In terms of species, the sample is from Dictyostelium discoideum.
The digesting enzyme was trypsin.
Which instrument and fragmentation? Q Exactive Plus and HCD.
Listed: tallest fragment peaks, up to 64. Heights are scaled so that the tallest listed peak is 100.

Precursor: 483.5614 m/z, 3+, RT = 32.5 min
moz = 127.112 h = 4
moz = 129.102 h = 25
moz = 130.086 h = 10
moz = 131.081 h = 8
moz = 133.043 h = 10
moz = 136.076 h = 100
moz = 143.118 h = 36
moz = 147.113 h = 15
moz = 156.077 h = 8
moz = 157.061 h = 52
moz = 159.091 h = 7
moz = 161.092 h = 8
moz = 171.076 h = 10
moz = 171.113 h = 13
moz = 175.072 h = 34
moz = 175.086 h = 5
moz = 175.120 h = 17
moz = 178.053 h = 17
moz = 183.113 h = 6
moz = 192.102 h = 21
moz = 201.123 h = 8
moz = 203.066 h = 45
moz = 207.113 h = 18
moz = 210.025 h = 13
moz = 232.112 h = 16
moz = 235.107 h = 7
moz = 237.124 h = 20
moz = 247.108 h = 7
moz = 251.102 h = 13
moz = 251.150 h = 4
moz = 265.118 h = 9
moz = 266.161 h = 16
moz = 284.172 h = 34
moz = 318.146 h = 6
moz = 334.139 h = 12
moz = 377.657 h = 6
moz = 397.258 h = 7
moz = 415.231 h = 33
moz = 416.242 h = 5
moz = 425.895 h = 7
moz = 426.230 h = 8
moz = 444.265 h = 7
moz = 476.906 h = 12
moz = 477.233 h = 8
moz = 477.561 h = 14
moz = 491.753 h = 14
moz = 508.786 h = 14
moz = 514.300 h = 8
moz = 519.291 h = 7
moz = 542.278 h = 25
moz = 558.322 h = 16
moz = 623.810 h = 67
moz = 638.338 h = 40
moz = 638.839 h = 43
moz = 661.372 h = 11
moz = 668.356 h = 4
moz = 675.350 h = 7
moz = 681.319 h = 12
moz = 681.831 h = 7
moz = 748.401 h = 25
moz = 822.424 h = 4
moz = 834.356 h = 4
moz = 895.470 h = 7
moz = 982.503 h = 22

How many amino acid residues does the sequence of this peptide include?
Its length is 12 residues.

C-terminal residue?
Lysine, written K.

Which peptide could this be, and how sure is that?
SDYTSFSTYIHK (confident, 99%)

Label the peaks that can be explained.
147.113: y1
284.172: y2
397.258: y3
661.372: y5
748.401: y6
895.470: y7
982.503: y8
491.753: y8^2+
542.278: y9^2+
623.810: y10^2+
681.319: y11^2+
203.066: b2
129.102: y1-H2O
130.086: y1-NH3
266.161: y2-H2O
175.072: a2
477.561: p-H2O^3+
207.113: int. SF-CO
235.107: int. SF
237.124: int. YT-CO
247.108: int. YT-H2O
251.150: int. IH
265.118: int. YT
136.076: immonium Y